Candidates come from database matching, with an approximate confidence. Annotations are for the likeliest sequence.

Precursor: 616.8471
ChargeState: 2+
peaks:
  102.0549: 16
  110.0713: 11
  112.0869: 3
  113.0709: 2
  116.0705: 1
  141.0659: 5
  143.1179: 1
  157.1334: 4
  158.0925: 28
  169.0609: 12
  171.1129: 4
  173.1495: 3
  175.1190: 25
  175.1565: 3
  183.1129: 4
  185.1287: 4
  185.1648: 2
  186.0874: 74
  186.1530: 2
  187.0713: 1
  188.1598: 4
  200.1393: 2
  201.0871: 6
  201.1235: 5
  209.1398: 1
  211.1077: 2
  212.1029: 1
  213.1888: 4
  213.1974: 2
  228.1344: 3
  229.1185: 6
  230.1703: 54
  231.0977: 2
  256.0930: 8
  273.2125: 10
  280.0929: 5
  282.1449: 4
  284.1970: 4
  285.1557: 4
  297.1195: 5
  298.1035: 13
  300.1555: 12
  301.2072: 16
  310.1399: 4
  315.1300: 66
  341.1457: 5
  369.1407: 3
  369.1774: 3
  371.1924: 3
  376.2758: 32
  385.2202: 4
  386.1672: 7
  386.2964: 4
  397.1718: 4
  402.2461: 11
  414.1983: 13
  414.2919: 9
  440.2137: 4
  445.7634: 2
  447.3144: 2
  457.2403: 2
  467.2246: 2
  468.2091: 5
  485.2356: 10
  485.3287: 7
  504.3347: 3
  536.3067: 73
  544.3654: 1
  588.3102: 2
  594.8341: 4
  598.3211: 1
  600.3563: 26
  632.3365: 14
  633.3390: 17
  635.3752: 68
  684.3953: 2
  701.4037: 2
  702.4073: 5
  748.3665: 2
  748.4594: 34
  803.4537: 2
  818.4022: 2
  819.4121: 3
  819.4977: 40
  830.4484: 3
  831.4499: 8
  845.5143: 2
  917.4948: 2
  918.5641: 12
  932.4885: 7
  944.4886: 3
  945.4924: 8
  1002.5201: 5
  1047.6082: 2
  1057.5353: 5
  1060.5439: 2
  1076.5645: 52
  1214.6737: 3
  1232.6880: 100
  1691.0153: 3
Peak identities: E immonium 102.0549, internal VA-CO 143.1179, internal AI-CO 157.1334, a2 158.0925, b2-NH3 169.0609, internal VA 171.1129, internal AI 185.1287, b2 186.0874, internal AE 201.0871, internal EV-CO 201.1235, internal EV-H2O 211.1077, internal EV 229.1185, cleaved tag 230.1703, internal AEV-H2O 282.1449, internal VAI 284.1970, b3-H2O 297.1195, b3-NH3 298.1035, internal AEV 300.1555, b3 315.1300, internal AEVA 371.1924, y1 376.2758, b4-NH3 397.1718, b4 414.1983, a5 457.2403, b5-H2O 467.2246, b5-NH3 468.2091, b5 485.2356, y2 536.3067, b6 598.3211, y3 635.3752, y4 748.4594, y5 819.4977, y6 918.5641, y7 1047.6082, precursor 1232.6880
Peptide candidates:
1. NAEVAIVC(+57.02)K(+229.16) (prob. 99%)
Molecular formula: C50[13C]4H94N13[15N]O16S
Calculated monoisotopic mass: 1231.6797 Da
Precursor mass error: -0.1 ppm
Intensity explained: 66%
Bonds covered: 7 of 8
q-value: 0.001
Protein: Potassium-transporting ATPase subunit beta (ATP4B, P51164)
Protein positions: 256-264
Protein's organism: Homo sapiens
Order taken from the database: N1-A2

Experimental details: The analysed material came from Homo sapiens. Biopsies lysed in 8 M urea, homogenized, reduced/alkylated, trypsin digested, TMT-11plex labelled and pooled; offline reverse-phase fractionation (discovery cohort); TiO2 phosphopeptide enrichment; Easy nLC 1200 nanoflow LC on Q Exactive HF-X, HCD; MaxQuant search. Sample conditions: material: esophageal biopsy; multiplexed: Barrett's esophagus, paired adjacent normal and non-Barrett's control biopsies. Peptides were generated by digestion with trypsin. The data come from Q Exactive HF-X. Fragment m/z values are singly charged equivalents where a charge could be assigned, and as recorded otherwise.